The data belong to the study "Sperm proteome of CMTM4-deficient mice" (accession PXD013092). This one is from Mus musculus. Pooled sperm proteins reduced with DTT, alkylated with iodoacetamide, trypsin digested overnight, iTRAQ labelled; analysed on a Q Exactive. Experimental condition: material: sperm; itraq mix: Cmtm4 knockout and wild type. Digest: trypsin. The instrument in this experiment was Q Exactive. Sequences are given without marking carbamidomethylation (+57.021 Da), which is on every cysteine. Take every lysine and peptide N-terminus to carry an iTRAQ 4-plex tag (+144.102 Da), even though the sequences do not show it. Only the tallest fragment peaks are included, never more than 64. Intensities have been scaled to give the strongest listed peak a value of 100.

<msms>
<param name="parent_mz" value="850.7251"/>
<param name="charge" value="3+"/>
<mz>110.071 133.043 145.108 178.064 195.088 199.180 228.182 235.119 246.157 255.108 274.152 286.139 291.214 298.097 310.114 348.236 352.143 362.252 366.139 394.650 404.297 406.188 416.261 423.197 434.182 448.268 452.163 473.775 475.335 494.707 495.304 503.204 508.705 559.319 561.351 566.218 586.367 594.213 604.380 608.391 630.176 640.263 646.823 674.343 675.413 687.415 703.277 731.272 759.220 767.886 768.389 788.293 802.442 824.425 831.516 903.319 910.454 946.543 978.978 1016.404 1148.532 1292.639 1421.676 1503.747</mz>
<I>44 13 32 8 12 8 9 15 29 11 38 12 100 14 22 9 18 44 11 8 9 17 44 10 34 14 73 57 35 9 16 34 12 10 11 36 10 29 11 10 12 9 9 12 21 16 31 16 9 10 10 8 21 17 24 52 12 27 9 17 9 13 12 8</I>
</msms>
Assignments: {"291.214": "y1 +K", "362.252": "y2 +A", "475.335": "y3 +L", "604.380": "y4 +E", "675.413": "y5 +A", "831.516": "y6 +R", "416.261": "y6^2+", "946.543": "y7 +D", "473.775": "y7^2+", "1292.639": "y10 +CAD", "646.823": "y10^2+", "1421.676": "y11 +E", "767.886": "y12^2+ +L", "824.425": "y13^2+ +L", "910.454": "y15^2+ +GD", "978.978": "y16^2+ +H", "274.152": "b1 +E", "434.182": "b2 +C", "594.213": "b3 +C", "731.272": "b4 +H", "366.139": "b4^2+", "788.293": "b5 +G", "394.650": "b5^2+", "903.319": "b6 +D", "452.163": "b6^2+", "1016.404": "b7 +L", "508.705": "b7^2+", "586.367": "y4-18", "246.157": "a1", "406.188": "a2", "566.218": "a3", "703.277": "a4", "195.088": "internal-HG", "286.139": "internal-GDL", "298.097": "internal-CH", "310.114": "internal-HGD", "423.197": "internal-HGDL", "110.071": "Imm-H", "133.043": "Imm-C(cam)", "145.108": "intact tag", "768.389": "y12^2+ isotope"}
Peptide matches:
1. ECCHGDLLECADDRAELAK [firm, 99%]
Mods: only the fixed ones | Formula: C97[13C]6H168N30[15N]2O37S3 | Matched intensity: 78%